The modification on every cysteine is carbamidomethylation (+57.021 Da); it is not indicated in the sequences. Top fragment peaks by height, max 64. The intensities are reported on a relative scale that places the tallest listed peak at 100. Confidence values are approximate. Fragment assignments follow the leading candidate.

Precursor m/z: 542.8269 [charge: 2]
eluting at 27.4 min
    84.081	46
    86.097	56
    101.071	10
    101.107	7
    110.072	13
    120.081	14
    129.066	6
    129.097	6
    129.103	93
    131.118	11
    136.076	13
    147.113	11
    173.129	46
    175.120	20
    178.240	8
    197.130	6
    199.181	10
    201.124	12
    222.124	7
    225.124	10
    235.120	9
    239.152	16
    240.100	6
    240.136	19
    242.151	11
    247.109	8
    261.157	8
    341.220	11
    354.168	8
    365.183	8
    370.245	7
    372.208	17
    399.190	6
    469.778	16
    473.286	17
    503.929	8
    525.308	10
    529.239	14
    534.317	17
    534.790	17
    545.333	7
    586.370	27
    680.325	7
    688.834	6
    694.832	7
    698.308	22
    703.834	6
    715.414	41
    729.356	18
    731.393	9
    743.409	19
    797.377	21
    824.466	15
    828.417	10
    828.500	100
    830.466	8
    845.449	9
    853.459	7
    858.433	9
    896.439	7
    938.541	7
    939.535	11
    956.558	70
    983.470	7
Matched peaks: y1 at 175.120; y4 at 473.286; y5 at 586.370; y6 at 715.414; y7 at 828.500; y8 at 956.558; b3 at 370.245; y8-18 at 938.541; y8-17 at 939.535; y8-18(2+) at 469.778; b2-18 at 239.152; b2-17 at 240.136; a1 at 101.107; prec-17(2+) at 534.317; imm(K-17) at 84.081; imm(L/I) at 86.097; imm(Q) at 101.071
Peptide: KQLELANIR 99%
Chemical formula: C47H85N15O14; Monoisotopic mass: 1083.6400 Da; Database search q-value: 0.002; Neutral mass: 1083.639 Da; Stretches of unproven order: A6-I8

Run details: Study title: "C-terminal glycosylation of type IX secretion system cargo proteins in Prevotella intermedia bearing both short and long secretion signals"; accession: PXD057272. The sample was sourced from Prevotella intermedia ATCC 25611 = DSM 20706. The sample: strain: ATCC 25611; medium: brain-heart infusion and tryptic soy broth with hemin, vitamin K and cysteine; time: 24 h growth. Digestion: trypsin. Instrument used: Orbitrap Fusion Lumos. Fragmentation used: HCD.